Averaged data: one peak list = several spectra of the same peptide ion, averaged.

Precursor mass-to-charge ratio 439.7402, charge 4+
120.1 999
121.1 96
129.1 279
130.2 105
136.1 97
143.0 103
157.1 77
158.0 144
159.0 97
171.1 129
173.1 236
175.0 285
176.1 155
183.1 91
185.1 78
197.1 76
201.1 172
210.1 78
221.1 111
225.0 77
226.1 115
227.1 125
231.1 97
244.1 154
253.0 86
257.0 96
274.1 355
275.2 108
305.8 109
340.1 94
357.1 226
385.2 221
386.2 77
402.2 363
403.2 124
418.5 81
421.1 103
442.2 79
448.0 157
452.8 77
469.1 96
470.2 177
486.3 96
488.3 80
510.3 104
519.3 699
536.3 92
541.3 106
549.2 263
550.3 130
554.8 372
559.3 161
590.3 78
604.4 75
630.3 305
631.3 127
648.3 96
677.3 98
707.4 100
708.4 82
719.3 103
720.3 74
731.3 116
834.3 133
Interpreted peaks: y(1)+ 175.0, y(2)+ 274.1, y(3)+ 402.2, y(4)+ 549.2, y(5)+ 648.3, y(6)+ 719.3, y(7)+ 834.3, y(8)++ 486.3, b(2)+ 244.1, b(3)+ 357.1, b(4)+ 470.2, b(9)++ 519.3, b(10)++ 554.8, b(11)++ 604.4, y(1)-H2O+ 157.1, y(1)-NH3+ 158.0, y(3)-NH3+ 385.2, y(5)-H2O+ 630.3, b(2)-H2O+ 226.1, b(3)-NH3+ 340.1, b(9)-H2O++ 510.3, a(4)+ 442.2, a(5)+ 541.3, F immonium 120.1, y(3)-NH3+ iso1 386.2, y(3)+ iso1 403.2, y(4)+ iso1 550.3, y(5)-H2O+ iso1 631.3
Candidate: KDLLVESHDAVFQVR, 0.99
Modifications: none; Cleavages seen: 11 of 14; Stretches of unproven order: K1-D2, V5-S7

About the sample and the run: Organism of origin: Zea mays. Note that fragmentation was by HCD. Expect fragment mass errors of up to 0.5 m/z.